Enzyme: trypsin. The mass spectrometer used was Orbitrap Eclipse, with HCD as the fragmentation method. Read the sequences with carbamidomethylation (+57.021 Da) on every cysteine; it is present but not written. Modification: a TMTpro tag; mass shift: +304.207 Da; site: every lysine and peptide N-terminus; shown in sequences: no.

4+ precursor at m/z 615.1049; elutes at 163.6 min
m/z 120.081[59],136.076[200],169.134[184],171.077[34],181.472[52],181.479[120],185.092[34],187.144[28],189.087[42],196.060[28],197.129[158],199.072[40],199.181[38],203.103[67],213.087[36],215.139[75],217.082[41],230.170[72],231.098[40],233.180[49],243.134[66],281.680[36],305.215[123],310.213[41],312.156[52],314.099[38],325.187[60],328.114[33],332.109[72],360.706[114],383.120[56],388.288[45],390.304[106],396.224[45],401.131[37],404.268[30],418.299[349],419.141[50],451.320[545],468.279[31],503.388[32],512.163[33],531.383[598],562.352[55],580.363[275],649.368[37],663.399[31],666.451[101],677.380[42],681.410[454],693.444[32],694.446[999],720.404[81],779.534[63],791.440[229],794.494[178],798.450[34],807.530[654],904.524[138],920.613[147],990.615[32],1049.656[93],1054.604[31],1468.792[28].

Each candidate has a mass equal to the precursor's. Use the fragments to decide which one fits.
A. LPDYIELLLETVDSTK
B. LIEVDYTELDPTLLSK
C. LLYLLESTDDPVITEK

Selected: C, LLYLLESTDDPVITEK.

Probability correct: 0.99
What each peak is:
| m/z | ion |
|---|---|
| 451.320 | y1 |
| 580.363 | y2 |
| 681.410 | y3 |
| 794.494 | y4 |
| 990.615 | y6 |
| 418.299 | b1 |
| 531.383 | b2 |
| 694.446 | b3 |
| 807.530 | b4 |
| 920.613 | b5 |
| 1049.656 | b6 |
| 562.352 | y2-18 |
| 281.680 | y2-18^2 |
| 663.399 | y3-18 |
| 390.304 | a1 |
| 503.388 | a2 |
| 666.451 | a3 |
| 779.534 | a4 |
| 169.134 | internal PV-28 |
| 171.077 | internal ST-18 |
| 185.092 | internal DP-28 |
| 187.144 | internal IT-28 |
| 189.087 | internal ST |
| 197.129 | internal PV |
| 199.072 | internal ES-18 |
| 203.103 | internal TE-28 |
| 213.087 | internal DP |
| 215.139 | internal IT |
| 217.082 | internal ES |
| 231.098 | internal TE |
| 243.134 | internal LE |
| 310.213 | internal PVI |
| 312.156 | internal DPV |
| 314.099 | internal TDD-18 |
| 328.114 | internal DDP |
| 332.109 | internal TDD |
| 419.141 | internal STDD |
| 136.076 | Y immonium |
| 305.215 | cleaved tag |